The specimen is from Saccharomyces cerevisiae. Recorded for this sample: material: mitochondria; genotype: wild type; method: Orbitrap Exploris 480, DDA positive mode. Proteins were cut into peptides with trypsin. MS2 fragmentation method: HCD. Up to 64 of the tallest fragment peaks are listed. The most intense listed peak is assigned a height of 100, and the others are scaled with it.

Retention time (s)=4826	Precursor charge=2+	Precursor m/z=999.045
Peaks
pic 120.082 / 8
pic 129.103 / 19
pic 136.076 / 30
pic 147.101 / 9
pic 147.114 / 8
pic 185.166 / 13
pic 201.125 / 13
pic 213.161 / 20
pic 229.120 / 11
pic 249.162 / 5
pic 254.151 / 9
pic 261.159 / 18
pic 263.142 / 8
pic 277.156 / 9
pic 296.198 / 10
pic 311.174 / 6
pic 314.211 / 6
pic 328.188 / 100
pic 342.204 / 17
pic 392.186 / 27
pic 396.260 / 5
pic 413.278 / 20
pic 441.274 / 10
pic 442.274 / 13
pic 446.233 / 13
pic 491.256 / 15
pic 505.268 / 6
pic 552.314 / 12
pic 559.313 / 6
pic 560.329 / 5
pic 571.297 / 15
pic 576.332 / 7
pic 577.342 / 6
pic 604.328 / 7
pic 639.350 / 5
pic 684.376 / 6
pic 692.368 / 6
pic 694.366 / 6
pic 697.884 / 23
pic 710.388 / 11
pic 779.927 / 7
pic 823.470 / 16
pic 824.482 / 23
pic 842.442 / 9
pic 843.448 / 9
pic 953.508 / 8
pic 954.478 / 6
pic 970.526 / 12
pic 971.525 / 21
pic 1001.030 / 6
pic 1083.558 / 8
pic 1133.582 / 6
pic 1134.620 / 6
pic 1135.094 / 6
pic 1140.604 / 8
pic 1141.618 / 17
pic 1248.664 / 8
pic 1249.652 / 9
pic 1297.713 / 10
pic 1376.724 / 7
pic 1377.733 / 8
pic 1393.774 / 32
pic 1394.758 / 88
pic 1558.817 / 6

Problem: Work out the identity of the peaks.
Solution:
147.114	y1 +K
261.159	y2 +N
571.297	y4 +FY
684.376	y5 +I
842.442	y7 +SA
1140.604	y10 +GIQ
1393.774	y13 +PGV
213.161	b2 +VL
328.188	b3 +D
441.274	b4 +L
604.328	b5 +Y
129.103	y1-H2O
1376.724	y13-NH3
185.166	a2
413.278	a4
254.151	internal-PGV
311.174	internal-PGVG
342.204	internal-LDL
392.186	internal-DLY
505.268	internal-LDLY
120.082	imm F
136.076	imm Y
843.448	y7 isotope
1377.733	y13-NH3 isotope

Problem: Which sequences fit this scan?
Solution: VLDLYPGVGIQSAIFYNK 99%

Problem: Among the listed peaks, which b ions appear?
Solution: b2, b3, b4 and b5.

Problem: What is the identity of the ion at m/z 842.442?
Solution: m/z 842.442: y7, the last 7 residues (SAIFYNK), charge 1+.

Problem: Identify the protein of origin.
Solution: Mitochondrial transcription factor 1 (MTF1, P14908), residues 50 to 67.

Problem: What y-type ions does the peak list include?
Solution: y1, y2, y4, y5, y7, y10 and y13.